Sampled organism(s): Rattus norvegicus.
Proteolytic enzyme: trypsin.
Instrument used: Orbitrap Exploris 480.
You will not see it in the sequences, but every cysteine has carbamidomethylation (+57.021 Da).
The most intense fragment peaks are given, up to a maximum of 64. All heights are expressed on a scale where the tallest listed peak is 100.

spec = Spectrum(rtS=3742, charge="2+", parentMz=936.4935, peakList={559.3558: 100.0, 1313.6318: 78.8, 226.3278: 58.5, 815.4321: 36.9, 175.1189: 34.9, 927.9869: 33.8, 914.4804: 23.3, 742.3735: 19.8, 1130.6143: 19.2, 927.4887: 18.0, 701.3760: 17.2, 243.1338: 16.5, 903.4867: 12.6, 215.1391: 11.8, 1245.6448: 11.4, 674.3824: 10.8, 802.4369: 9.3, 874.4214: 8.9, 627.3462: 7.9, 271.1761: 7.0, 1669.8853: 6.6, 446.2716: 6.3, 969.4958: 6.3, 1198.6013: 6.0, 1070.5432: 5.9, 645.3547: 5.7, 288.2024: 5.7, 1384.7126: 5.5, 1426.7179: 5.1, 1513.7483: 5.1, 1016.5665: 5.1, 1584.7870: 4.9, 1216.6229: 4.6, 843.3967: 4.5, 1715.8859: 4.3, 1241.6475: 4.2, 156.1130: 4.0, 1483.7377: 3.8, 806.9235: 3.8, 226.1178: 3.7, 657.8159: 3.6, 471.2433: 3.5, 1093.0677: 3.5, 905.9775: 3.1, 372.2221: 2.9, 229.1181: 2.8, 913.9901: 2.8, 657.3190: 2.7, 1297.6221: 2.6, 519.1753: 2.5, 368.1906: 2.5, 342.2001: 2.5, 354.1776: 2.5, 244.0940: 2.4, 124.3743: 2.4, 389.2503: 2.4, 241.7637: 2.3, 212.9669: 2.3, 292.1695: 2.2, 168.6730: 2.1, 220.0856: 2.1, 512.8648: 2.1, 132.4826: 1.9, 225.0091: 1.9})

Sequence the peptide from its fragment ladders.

From precursor m/z 936.4935 and charge 2+, the neutral mass comes to 1870.972 Da.

y-ion ladder, read starting at the C-terminus, from H2O plus a proton (19.018):
y1 175.1189: +156.1011 = R
y2 288.2024: +113.0835 = L/I
y3 389.2503: +101.0479 = T
y4 446.2716: +57.0213 = G
y5 559.3558: +113.0842 = L/I
y6 674.3824: +115.0266 = D
y7 802.4369: +128.0545 = Q
y8 903.4867: +101.0498 = T
y9 1016.5665: +113.0798 = L/I
y10 1130.6143: +114.0478 = N
y11 1245.6448: +115.0305 = D
Beyond the last y ion, up to the whole peptide (MH+): 626.33 = a gap that this step does not resolve

We read the b series from the N-terminus, starting from a proton (1.007):
b2 243.1338: +242.1265 = possibly E + L/I, or K + N
b3 342.2001: +99.0663 = V
b4 471.2433: +129.0432 = E
b5 627.3462: +156.1029 = R
b6 742.3735: +115.0273 = D
b8 969.4958: +227.1223 = possibly A + R, or L/I + N, or Q + V
b9 1070.5432: +101.0474 = T
b10 1198.6013: +128.0581 = Q
b11 1313.6318: +115.0305 = D
b12 1426.7179: +113.0861 = L/I
b13 1483.7377: +57.0198 = G
b14 1584.7870: +101.0493 = T
The whole peptide (MH+ - H2O) lies 269.18 above the last b ion, matching possibly L/I + R

Sequence with mass gaps: [gap 242.1265]VERDNLTQDLGTLR. Read L as L or I.

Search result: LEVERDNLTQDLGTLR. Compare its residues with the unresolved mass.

242.1265 = LE (calculated 242.127)
The whole peptide comes to 1870.975 Da, against 1870.972 measured.

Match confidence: confident
Fragment assignments:
y1	175.1189
y2	288.2024
y3	389.2503
y4	446.2716
y5	559.3558
y6	674.3824
y7	802.4369
y8	903.4867
y9	1016.5665
y10	1130.6143
y11	1245.6448
y12^2+	701.3760
y14^2+	815.4321
b2	243.1338
b3	342.2001
b4	471.2433
b5	627.3462
b6	742.3735
b8	969.4958
b9	1070.5432
b10	1198.6013
b11	1313.6318
b11^2+	657.3190
b12	1426.7179
b13	1483.7377
b14	1584.7870
y2-17	271.1761
y3-17	372.2221
y12-17	1384.7126
y13-17	1513.7483
y14-17^2+	806.9235
a2	215.1391
parent-18^2+	927.4887
parent-17^2+	927.9869
internal-EV	229.1181
internal-QD	244.0940
b11^2+ iso1	657.8159